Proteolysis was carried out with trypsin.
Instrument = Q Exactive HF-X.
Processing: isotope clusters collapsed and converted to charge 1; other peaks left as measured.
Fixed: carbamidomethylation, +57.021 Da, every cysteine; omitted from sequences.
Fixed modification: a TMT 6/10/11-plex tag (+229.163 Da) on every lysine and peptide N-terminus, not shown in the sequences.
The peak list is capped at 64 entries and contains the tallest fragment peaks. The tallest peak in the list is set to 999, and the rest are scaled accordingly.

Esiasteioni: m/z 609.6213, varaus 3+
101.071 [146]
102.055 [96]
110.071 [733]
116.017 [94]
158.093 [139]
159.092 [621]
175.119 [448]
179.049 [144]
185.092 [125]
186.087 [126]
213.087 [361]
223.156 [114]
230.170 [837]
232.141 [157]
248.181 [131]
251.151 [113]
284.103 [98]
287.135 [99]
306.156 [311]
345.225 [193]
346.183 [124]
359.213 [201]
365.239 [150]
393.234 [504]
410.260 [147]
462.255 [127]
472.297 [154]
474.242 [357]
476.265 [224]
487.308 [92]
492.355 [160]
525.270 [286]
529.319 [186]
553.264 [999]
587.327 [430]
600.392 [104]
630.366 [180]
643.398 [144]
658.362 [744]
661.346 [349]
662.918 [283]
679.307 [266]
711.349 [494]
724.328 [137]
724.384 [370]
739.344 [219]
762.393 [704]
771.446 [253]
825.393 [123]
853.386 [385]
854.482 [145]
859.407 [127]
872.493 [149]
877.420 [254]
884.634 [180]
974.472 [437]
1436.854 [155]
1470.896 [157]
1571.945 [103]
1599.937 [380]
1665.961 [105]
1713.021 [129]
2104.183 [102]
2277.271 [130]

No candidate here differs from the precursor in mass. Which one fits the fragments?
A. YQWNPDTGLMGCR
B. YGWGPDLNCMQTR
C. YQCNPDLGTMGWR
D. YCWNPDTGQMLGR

Choose D, YCWNPDTGQMLGR. The matched b and y ions number 2 for A, 2 for B, 2 for C and 12 for D.

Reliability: 0.99
Marked peaks:
553.264	b2
230.170	whole tag
762.393	y7
159.092	imm(W)
393.234	b1
711.349	a3
175.119	y1
974.472	y9
853.386	b4
213.087	int PD
661.346	y6
525.270	a2
877.420	y8
476.265	y4
739.344	b3
345.225	y3
232.141	y2
365.239	a1
101.071	imm(Q)
158.093	y1-NH3
859.407	y8-H2O
186.087	int GQ
185.092	int PD-CO
825.393	a4
287.135	int TGQ